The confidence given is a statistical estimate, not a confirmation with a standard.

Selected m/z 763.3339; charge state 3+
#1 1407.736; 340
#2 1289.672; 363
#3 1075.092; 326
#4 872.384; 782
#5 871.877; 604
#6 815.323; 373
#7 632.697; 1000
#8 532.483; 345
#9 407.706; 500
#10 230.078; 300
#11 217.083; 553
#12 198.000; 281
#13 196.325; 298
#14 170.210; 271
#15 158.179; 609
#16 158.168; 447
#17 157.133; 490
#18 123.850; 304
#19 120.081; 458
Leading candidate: SESELIDELSEDFDRSEC[Carbamidomethyl]K
How sure: 0.60
Precursor neutral mass: 2286.980 Da
Assigned peaks: 120.08 is imm. F; 217.08 is b(2); 815.32 is y(13)^2; 871.88 is y(14)^2; 872.38 is y(14)^2 13C

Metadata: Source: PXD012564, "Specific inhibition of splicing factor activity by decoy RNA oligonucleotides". Source species: Homo sapiens. The sample: strain: HEK293; material: nuclear extract; extract: biotinylated RNA oligonucleotide pull-down. Digestion: trypsin. The instrument in this experiment was Q Exactive. Where isotope peaks gave a fragment's charge, it was converted to its singly charged m/z.